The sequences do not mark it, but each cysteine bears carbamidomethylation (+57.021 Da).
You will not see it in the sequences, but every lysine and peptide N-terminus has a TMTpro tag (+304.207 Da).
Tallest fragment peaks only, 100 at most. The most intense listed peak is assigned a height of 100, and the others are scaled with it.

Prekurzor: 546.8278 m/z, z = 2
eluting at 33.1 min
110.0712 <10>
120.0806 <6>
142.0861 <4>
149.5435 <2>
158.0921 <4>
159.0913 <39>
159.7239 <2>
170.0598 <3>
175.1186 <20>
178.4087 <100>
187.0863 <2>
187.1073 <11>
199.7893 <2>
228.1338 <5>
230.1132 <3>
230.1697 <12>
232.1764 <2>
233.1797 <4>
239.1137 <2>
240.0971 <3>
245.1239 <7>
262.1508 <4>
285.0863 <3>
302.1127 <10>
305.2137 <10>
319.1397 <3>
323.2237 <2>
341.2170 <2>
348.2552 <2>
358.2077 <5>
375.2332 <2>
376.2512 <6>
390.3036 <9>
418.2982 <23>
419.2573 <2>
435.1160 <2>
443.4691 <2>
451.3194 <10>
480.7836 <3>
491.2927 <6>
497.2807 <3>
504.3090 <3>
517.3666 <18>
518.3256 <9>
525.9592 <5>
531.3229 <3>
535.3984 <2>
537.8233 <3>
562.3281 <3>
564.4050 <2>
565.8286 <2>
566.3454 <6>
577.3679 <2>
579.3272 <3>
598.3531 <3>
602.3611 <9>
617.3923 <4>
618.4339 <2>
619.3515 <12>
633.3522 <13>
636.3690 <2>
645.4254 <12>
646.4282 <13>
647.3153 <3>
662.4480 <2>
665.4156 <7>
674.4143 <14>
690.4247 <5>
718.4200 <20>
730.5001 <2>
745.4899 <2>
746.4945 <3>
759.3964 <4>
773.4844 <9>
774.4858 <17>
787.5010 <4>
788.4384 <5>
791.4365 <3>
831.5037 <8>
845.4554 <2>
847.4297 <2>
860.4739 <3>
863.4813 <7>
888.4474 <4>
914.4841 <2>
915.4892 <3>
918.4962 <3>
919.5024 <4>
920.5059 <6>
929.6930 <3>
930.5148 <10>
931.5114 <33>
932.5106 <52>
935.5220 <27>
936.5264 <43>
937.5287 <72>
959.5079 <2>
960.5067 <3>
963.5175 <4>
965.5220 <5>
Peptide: WAGVLSR
Reliability: 0.99
PTMs: only the fixed ones | Calculated mass: 1091.6412 Da | Intensity explained: 18% | Bond coverage: 6 of 6 | Organism: Homo sapiens | Precursor neutral mass: 1091.641 Da | Stretches of unproven order: none
Fragment assignments: {"y1-NH3": 158.0921, "Imm-W": 159.0913, "y1": 175.1186, "y2-NH3": 245.1239, "y2": 262.1508, "tag ion": 305.2137, "y3-NH3": 358.2077, "y3": 375.2332, "b1": 491.2927, "y5": 531.3229, "p-H2O^2+": 537.8233, "b2": 562.3281, "y6": 602.3611, "b3": 619.3515, "a4": 690.4247, "b4": 718.4200, "b5": 831.5037}

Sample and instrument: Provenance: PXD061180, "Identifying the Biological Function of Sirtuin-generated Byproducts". The sample is from Homo sapiens. Experimental condition: strain: HCT116; material: cell lysate; extract: soluble fraction after 48-58 °C heat gradient; multiplexed treatments: water control, O-acetyl-ADP-ribose, ADP-ribose, nicotinamide, NAD, AMP (1 mM each). Protein digestion was performed with trypsin. Fragment spectra were generated by HCD and measured on Orbitrap Fusion Lumos.